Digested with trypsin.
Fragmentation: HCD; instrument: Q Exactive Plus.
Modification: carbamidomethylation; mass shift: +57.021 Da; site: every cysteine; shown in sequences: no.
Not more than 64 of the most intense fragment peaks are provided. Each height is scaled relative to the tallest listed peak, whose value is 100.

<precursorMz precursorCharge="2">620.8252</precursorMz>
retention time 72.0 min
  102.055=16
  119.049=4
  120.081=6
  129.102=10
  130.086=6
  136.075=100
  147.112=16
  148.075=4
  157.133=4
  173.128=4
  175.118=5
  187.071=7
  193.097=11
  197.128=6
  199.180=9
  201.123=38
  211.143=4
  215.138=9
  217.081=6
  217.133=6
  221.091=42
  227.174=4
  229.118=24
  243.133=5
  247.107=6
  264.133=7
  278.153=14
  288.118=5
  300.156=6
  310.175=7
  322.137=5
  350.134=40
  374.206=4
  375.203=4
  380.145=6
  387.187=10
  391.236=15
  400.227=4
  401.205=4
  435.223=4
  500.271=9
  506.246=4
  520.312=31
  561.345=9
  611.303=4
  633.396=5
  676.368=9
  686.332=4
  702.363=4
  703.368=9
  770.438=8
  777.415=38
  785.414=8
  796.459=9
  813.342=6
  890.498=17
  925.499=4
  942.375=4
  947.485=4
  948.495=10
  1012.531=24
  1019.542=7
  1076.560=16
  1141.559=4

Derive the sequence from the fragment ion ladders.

The precursor has m/z 620.8252 and charge 2+, which gives a neutral mass of 1239.636 Da.

The y ladder begins at 19.018 (water plus a proton) and is read from the C-terminus:
y1 147.112: +128.094 = K
y2 310.175: +163.063 = Y
y4 520.312: +210.137 = a gap that may be L/I + P (this step gives no order)
y5 633.396: +113.084 = L/I
y6 796.459: +163.063 = Y
y7 925.499: +129.040 = E
y8 1012.531: +87.032 = S
Remaining mass between the last y ion and MH+: 228.11 = a gap that may be D + L/I, or E + V, or M + P (this step gives no order)

Combined: [gap 228.11]SEYL[gap 210.137]YK. These steps give only the mass of each gap. Leu and Ile weigh the same, so both are written L.

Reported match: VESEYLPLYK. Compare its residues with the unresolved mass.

228.11: VE, 228.111 by calculation
210.137: PL, 210.137 by calculation
The peptide's calculated mass is 1239.639 Da.

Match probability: 99%
Labelled peaks: 136.075 imm(Y); 201.123 a2+; 520.312 y4+; 1012.531 y8+; 229.118 b2+; 147.112 y1+; 102.055 imm(E); 129.102 y1-H2O+; 796.459 y6+; 310.175 y2+; 130.086 y1-NH3+; 380.145 internal SEY; 633.396 y5+; 925.499 y7+; 374.206 internal YLP
Apparently also in the isolation window: YGEITDAVIMK, charge 2, m/z 620.32; its peaks: 221.091 b2+; 278.153 y2+; 350.134 b3+; 391.236 y3+; 561.345 y5+; 676.368 y6+; 777.415 y7+; 890.498 y8+; 1019.542 y9+; 1076.560 y10+